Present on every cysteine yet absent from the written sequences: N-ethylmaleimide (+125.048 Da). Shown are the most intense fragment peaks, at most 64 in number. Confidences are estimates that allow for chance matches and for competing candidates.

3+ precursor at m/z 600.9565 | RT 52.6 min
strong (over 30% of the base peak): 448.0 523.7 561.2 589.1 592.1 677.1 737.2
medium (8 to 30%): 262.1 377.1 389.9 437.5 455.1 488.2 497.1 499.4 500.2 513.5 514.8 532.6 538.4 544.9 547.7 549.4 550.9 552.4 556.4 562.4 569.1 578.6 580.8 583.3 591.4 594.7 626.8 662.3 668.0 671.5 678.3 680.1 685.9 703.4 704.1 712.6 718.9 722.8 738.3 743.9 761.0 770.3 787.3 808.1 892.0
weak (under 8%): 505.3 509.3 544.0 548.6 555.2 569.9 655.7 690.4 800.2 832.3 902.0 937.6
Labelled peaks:
| m/z | ion |
|---|---|
| 262.1 | y2 |
| 377.1 | y3 or b3 |
| 448.0 | y4 |
| 455.1 | y9²⁺ |
| 488.2 | b9-H2O²⁺ |
| 497.1 | b9²⁺ |
| 523.7 | b10-H2O²⁺ |
| 532.6 | b10²⁺ |
| 555.2 | y11²⁺ |
| 561.2 | b11²⁺ |
| 626.8 | b12²⁺ |
| 677.1 | b13²⁺ |
| 680.1 | y6 |
| 712.6 | y14²⁺ or b14²⁺ |
| 737.2 | y7 |
| 738.3 | y7 iso1 |
| 770.3 | b15²⁺ |
Candidate peptides:
#1 RGYSIDSITAGMTADSR - 99%
Mods: none | Calculated mass: 1799.8472 Da | Precursor error: +0.3 ppm | Explained intensity: 47% | Bond coverage: 8 of 16 | Residues whose order the peaks leave open: R1-D6, S7-I8, A14-D15, S16-R17

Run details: The digest was prepared with trypsin. The instrument was Orbitrap Fusion Lumos, and the fragmentation method was CID. MS2 resolution: low (0.5 m/z tolerance).